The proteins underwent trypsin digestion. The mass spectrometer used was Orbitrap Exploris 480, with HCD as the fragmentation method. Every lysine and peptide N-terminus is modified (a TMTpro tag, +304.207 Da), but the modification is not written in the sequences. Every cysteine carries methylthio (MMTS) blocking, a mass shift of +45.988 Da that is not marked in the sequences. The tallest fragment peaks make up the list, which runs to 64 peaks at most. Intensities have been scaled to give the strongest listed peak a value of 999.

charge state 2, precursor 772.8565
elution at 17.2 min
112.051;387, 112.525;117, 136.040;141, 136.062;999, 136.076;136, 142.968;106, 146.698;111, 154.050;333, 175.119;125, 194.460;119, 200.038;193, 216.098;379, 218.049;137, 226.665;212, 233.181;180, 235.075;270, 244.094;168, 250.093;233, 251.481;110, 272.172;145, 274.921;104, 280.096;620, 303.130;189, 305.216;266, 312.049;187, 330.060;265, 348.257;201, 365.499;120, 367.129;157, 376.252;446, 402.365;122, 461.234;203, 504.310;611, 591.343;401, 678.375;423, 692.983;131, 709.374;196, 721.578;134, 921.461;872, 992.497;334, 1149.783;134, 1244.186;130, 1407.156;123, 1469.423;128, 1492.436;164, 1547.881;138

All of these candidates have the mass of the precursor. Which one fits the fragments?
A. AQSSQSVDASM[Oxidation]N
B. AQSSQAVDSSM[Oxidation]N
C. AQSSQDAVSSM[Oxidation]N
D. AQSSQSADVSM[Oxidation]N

Answer: C (AQSSQDAVSSM[Oxidation]N). Tally of matched b and y ions: 6 for A, 6 for B, 8 for C and 6 for D.

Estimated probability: 0.99
Fragment matches: y_2-CH4SO (216.098); y_2 (280.096); y_3-CH4SO (303.130); tag ion (305.216); a_1 (348.257); y_3 (367.129); b_1 (376.252); b_2 (504.310); b_3 (591.343); b_4 (678.375); b_6 (921.461); b_7 (992.497)